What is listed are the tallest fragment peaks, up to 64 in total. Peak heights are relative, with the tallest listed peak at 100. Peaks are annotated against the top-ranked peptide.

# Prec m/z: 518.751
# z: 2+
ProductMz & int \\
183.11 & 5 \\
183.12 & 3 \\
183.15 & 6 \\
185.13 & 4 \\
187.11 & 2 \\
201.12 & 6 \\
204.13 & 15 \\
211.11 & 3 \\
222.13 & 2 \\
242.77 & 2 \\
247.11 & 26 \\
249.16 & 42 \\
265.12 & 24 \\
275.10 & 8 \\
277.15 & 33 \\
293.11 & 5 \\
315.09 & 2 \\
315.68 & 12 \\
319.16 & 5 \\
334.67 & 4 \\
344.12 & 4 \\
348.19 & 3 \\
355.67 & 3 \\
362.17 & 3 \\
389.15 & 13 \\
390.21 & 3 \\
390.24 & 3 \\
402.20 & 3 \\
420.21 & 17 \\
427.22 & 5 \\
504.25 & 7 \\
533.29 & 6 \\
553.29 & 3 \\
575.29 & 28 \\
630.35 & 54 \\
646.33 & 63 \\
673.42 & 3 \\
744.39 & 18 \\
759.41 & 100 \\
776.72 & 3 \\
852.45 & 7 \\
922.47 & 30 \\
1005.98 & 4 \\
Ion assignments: y2 +GK = 204.13 | y3 +D = 319.16 | y4 +T = 420.21 | y5 +I = 533.29 | y6 +P = 630.35 | y6 2+ = 315.68 | y7 +N = 744.39 | b2 +EY = 293.11 | y2-NH3 = 187.11 | y4-H2O = 402.20 | b2-H2O = 275.10 | b3-H2O = 389.15 | a2 = 265.12 | internal PITD = 427.22
Assignment: EYNPITDGK
Assignment confidence: 0.99
PTMs: none; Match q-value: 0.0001; Neutral mass: 1035.487 Da

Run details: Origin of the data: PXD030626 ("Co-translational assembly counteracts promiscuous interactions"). Sample from Saccharomyces cerevisiae. The sample: material: affinity pull-down eluate. Protease used: trypsin. Run on Orbitrap Fusion Lumos. Fragment peaks have been charge-reduced to 1+ wherever their charge could be determined.